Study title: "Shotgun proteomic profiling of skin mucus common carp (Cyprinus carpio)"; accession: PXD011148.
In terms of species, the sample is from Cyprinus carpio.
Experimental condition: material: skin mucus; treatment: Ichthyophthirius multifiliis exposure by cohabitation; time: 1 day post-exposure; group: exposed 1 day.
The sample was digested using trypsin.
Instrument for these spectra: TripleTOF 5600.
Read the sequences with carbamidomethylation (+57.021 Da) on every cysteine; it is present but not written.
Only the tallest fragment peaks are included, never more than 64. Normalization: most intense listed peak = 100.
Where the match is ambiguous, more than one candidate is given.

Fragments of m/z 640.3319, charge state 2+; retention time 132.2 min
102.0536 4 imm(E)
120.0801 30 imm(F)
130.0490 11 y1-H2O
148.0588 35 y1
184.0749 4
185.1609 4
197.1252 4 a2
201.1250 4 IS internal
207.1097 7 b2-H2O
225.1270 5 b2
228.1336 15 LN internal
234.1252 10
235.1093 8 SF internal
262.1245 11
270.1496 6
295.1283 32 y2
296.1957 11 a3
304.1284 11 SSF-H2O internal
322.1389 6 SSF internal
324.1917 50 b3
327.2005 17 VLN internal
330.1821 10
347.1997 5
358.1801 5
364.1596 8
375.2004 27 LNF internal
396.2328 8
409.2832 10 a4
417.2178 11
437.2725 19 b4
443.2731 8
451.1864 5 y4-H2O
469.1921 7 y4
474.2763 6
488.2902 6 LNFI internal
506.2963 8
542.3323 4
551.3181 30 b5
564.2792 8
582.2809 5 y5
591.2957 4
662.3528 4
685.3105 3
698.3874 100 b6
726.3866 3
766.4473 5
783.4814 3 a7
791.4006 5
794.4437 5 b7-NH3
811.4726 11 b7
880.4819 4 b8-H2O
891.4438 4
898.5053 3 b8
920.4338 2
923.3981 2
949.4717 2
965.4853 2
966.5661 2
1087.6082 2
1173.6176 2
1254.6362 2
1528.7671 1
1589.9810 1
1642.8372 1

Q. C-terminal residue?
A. Glutamate, symbol E.

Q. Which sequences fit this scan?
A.
1. [Gln->pyro-Glu]-QIVLNFISSFE, 0.99

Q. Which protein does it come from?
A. ATP synthase subunit alpha (A0A8C2AXC6), residues 542 to 552.

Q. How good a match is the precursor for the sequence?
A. Calculated m/z: 640.3321; error: -0.3 ppm.

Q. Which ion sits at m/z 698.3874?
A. The identity of the m/z 698.3874 peak is b6: the first 6 residues (QIVLNF), charge 1+.

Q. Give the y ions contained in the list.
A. y1, y2, y4 and y5.